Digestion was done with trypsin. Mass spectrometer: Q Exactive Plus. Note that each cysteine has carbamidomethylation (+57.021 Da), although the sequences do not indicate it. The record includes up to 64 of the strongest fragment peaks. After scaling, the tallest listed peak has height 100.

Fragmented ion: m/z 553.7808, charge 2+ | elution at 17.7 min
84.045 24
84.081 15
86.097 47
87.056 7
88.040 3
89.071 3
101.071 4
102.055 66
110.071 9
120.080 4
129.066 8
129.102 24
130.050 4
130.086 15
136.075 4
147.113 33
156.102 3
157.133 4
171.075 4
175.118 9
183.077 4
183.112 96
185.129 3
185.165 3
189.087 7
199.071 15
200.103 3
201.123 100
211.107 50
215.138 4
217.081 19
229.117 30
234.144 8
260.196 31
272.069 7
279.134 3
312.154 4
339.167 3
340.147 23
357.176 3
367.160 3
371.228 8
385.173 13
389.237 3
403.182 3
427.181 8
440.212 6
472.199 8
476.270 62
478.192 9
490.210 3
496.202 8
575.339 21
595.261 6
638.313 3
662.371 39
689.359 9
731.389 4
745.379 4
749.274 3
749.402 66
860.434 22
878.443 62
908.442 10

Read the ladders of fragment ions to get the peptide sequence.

Given a precursor m/z of 553.7808 and a charge of 2+, the neutral mass equals 1105.547 Da.

y series, C-terminal end first, starting from the mass of water plus a proton (19.018):
y1 147.113: +128.095 = K
y2 260.196: +113.083 = L/I
y3 389.237: +129.041 = E
y4 476.270: +87.033 = S
y5 575.339: +99.069 = V
y6 662.371: +87.032 = S
y7 749.402: +87.031 = S
y8 878.443: +129.041 = E
Delta (MH+ - last y): 228.11 = a gap that could be D + L/I, or E + V, or M + P

That gives (228.11 Da)ESSVSELK; these steps do not settle the rest. Mass does not tell L from I, so L stands for either.

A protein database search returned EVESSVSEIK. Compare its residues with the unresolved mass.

228.11 = EV (calculated 228.111)
The peptide's calculated mass is 1105.550 Da.

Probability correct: 0.99
What each peak is:
84.045  imm(E-H2O)
84.081  imm(K-NH3)
86.097  imm(L/I)
102.055  a1
129.102  y1-H2O
130.086  y1-NH3
147.113  y1
189.087  ES-CO internal
199.071  ES-H2O internal
201.123  a2
211.107  b2-H2O
217.081  ES internal
229.117  b2
260.196  y2
340.147  b3-H2O
371.228  y3-H2O
389.237  y3
403.182  VESS internal
427.181  b4-H2O
476.270  y4
575.339  y5
662.371  y6
731.389  y7-H2O
749.402  y7
860.434  y8-H2O
878.443  y8